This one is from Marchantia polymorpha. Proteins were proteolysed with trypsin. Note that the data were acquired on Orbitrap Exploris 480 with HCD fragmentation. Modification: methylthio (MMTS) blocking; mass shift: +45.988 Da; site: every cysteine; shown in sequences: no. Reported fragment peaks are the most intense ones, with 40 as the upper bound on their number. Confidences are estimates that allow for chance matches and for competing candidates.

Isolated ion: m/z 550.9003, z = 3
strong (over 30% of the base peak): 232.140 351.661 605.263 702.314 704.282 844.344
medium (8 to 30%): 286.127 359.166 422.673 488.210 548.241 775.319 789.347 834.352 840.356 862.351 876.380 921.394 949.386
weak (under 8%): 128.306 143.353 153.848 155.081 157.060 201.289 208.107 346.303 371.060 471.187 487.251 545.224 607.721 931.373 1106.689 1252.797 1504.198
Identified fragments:
155.081  int(PG)
232.140  y(2)
286.127  b(5)-18^2
351.661  y(7)^2
359.166  b(3)
422.673  b(8)-18^2
488.210  b(4)
545.224  parent-17^3
548.241  y(5)
605.263  y(6)
702.314  y(7)
704.282  b(6)
775.319  b(7)
789.347  y(8)
834.352  a(8)
844.344  b(8)-18
862.351  b(8)
876.380  y(9)
921.394  a(9)
931.373  b(9)-18
949.386  b(9)
Likeliest peptide: RSDETDASSPGNSDGR
Conf.: 99%
Mods: none | Precursor mass error: -5.2 ppm | Intensity explained: 84% | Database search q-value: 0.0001 | From protein: EDR1/CTR1/ARMC3-like peptidase-like domain-containing protein (AXG93_1865s1260, A0A176WG91) | Protein positions: 806-821